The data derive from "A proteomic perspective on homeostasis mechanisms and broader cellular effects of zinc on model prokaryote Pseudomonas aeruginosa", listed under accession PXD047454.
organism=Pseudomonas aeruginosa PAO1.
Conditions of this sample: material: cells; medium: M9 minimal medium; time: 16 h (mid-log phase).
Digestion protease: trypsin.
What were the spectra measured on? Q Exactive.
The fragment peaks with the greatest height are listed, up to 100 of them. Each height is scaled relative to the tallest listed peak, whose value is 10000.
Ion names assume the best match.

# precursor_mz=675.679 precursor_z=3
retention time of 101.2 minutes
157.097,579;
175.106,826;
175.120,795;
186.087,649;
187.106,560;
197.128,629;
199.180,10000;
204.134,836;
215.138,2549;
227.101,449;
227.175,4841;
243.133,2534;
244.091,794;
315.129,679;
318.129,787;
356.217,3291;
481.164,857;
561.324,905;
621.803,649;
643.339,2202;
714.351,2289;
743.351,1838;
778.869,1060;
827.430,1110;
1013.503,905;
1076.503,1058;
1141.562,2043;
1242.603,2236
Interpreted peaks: 204.134 y2 | 714.351 y7 | 827.430 y8 | 1013.503 y10 | 1141.562 y12 | 1242.603 y13 | 621.803 y13(2+) | 743.351 y15(2+) | 778.869 y16(2+) | 227.175 b2 | 356.217 b3 | 187.106 y2-NH3 | 199.180 a2 | 186.087 internal AN | 215.138 internal IE-CO | 243.133 internal IE | 244.091 internal NE | 315.129 internal ANE
Likeliest peptide: LIEIANETGADAISH[+57.0215]GATGK (confidence 70%) or something unlisted (confidence 30%)
Precursor neutral mass: 2024.015 Da